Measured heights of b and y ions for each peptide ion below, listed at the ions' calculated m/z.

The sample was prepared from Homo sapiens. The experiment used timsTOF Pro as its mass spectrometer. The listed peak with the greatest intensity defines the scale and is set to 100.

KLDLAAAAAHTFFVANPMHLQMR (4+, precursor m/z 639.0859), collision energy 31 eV
342.208:78.6 <b7(2+)>|434.218:32.2 <y3>|456.731:65.5 <y7(2+)>|547.302:59.5 <y4>|598.805:41.7 <y10(2+)>|605.833:70.2 <b12(2+)>|612.372:44.0 <b6>|672.339:72.6 <y11(2+)>|679.367:48.8 <b13(2+)>|684.361:84.5 <y5>|
728.901:25.0 <b14(2+)>|764.420:38.1 <b15(2+)>|815.401:56.0 <y6>|825.483:26.2 <b9>|869.967:100.0 <b17(2+)>|900.445:32.2 <y15(2+)>|912.454:11.9 <y7>|935.488:50.0 <b18(2+)>|1026.497:10.7 <y8>|1063.589:35.7 <b11>|
1097.534:52.4 <y9>|1343.671:29.8 <y11>|1357.726:15.5 <b13>

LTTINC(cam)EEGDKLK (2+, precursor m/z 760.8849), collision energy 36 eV
260.197:58.4 <y2>|316.187:78.2 <b3>|388.292:83.2 <y3>|429.271:65.3 <b4>|503.319:59.4 <y4>|543.314:76.2 <b5>|560.340:100.0 <y5>|689.383:22.8 <y6>|703.344:17.8 <b6>|818.425:46.5 <y7>|
961.430:49.5 <b8>|978.456:50.5 <y8>|1092.499:82.2 <y9>|1133.478:19.8 <b10>|1205.583:73.3 <y10>|1261.573:37.6 <b11>|1306.631:70.3 <y11>|1374.657:31.7 <b12>|1407.678:17.8 <y12>

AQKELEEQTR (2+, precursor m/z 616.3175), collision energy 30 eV
200.103:96.6 <b2>|404.225:61.0 <y3>|457.241:100.0 <b4>|533.268:76.3 <y4>|570.325:54.2 <b5>|662.310:52.5 <y5>|775.394:55.9 <y6>|828.410:96.6 <b7>|904.437:83.1 <y7>|1032.532:96.6 <y8>

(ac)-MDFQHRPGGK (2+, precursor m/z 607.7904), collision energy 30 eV
289.085:53.8 <b2>|358.208:94.6 <y4>|436.154:44.1 <b3>|514.310:87.1 <y5>|564.212:38.7 <b4>|651.369:100.0 <y6>|701.271:36.5 <b5>|779.427:49.5 <y7>|857.372:28.0 <b6>|926.495:39.8 <y8>|
1041.522:21.5 <y9>

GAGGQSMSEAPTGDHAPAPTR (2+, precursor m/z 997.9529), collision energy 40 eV
589.240:100.0 <b7>|612.346:79.2 <y6>|1022.501:45.8 <y10>|1119.554:18.8 <y11>|1622.686:41.7 <b18>|1624.738:43.8 <y16>

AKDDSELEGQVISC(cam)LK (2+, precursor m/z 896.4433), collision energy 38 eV
420.228:23.0 <y3>|430.193:23.0 <b4>|507.260:10.3 <y4>|517.225:26.4 <b5>|620.344:100.0 <y5>|646.268:11.5 <b6>|719.412:51.7 <y6>|759.352:10.3 <b7>|847.471:54.0 <y7>|888.395:10.3 <b8>|
904.492:24.1 <y8>|945.416:40.2 <b9>|1033.535:23.0 <y9>|1073.475:48.3 <b10>|1146.619:40.2 <y10>|1172.543:20.7 <b11>|1275.661:28.7 <y11>|1285.627:49.4 <b12>|1362.693:43.7 <y12>|1372.659:26.4 <b13>|
1477.720:10.3 <y13>|1592.747:34.5 <y14>

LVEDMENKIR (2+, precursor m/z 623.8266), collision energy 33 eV
288.203:34.0 <y2>|416.298:36.8 <y3>|457.229:24.5 <b4>|530.341:67.9 <y4>|588.270:35.8 <b5>|659.383:100.0 <y5>|790.424:48.1 <y6>|905.451:48.1 <y7>|1034.494:57.6 <y8>|1072.534:37.7 <b9>|
1133.562:25.5 <y9>

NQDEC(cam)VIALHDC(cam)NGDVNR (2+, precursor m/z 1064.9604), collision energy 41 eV
834.352:100.0 <y7>|949.379:18.4 <y8>|1086.438:38.8 <y9>|1199.522:65.3 <y10>|1270.559:42.8 <y11>|1383.643:42.8 <y12>|1626.664:46.9 <b14>

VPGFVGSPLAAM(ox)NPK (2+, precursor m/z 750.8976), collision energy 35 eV
244.166:51.0 <y2>|254.150:88.5 <b3>|401.218:100.0 <b4>|576.281:99.0 <y5>|647.318:64.6 <y6>|741.393:72.9 <b8>|1001.508:67.7 <y10>